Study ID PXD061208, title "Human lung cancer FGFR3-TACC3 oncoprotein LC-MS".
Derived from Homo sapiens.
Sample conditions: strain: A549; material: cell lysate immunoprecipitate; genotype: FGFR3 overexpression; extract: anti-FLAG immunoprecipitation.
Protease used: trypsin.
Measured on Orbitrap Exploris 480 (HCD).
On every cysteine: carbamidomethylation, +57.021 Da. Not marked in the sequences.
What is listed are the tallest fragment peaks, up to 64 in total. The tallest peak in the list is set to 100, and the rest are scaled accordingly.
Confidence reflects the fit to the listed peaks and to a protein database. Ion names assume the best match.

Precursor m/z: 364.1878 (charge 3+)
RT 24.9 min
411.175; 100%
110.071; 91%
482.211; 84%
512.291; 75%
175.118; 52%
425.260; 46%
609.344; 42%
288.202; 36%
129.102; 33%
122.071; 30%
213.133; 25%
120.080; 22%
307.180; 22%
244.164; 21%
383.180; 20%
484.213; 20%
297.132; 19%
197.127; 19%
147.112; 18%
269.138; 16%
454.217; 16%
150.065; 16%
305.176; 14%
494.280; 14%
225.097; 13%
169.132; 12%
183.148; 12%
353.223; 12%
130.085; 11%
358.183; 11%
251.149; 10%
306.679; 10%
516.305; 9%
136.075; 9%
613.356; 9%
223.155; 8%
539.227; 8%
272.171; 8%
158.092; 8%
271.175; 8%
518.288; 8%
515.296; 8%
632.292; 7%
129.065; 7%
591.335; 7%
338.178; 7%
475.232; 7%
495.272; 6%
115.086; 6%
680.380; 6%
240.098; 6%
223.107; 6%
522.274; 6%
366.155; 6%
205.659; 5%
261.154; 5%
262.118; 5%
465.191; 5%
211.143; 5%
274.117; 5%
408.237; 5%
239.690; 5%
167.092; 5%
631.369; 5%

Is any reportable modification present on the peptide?
No modifications to list.

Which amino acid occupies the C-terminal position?
Arginine, written R.

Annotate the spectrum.
175.118	y(1) +R
288.202	y(2) +L
425.260	y(3) +H
213.133	y(3)++
512.291	y(4) +S
158.092	y(1)-NH3
271.175	y(2)-NH3
408.237	y(3)-NH3
494.280	y(4)-H2O
358.183	parent-H2O+++
338.178	int(SHL)
110.071	H immonium
136.075	Y immonium

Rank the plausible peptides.
#1 KADYTSHLR	highly likely, 90%

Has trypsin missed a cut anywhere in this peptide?
Missed cleavages: 1; C-terminal to K1.

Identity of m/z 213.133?
The peak at m/z 213.133 comes from y(3)++, that is, the last 3 residues (HLR), charge 2+.

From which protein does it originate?
Stalled ribosome sensor GCN1 (GCN1, Q92616), residues 2183 to 2191.